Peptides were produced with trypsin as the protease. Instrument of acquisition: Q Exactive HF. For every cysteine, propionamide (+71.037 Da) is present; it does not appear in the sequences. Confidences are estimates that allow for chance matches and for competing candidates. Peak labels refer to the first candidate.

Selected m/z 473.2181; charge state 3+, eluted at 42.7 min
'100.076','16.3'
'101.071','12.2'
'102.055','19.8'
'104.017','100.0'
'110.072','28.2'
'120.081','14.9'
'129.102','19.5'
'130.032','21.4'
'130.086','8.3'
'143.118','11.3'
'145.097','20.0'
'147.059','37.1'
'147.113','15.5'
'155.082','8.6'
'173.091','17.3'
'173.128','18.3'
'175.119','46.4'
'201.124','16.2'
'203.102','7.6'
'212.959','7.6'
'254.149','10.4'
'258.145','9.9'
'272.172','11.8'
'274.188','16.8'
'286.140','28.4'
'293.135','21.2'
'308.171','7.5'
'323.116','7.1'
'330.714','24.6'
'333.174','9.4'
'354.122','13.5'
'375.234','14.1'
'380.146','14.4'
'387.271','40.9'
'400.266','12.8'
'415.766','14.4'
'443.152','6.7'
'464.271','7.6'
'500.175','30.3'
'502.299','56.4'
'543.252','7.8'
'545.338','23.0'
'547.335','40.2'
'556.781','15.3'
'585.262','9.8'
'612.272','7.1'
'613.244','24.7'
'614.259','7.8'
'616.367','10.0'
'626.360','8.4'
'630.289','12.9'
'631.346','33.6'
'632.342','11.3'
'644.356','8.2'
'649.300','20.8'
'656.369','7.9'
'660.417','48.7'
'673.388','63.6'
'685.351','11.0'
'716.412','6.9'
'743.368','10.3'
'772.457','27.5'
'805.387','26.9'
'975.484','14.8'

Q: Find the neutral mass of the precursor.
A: Using (m/z − 1.00728) × 3, the mass is 1416.632 Da.

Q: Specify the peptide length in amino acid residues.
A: 11 amino acid residues.

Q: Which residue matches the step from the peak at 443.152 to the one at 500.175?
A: Gap 57.023: glycine (G), residue mass 57.021.

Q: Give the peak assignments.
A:
- 175.119: y1 +R
- 274.188: y2 +V
- 387.271: y3 +L
- 502.299: y4 +D
- 631.346: y5 +E
- 805.387: y6 +C
- 975.484: y8 +GI
- 556.781: y9(2+) +H
- 443.152: b3 +CMH
- 500.175: b4 +G
- 147.059: a1
- 308.171: int(HGI)
- 102.055: immonium E
- 110.072: immonium H

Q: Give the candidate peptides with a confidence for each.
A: CMHGICEDLVR
Certainty: 99%

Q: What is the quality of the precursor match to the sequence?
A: Calculation gives m/z 473.2177, hence an error of +0.9 ppm.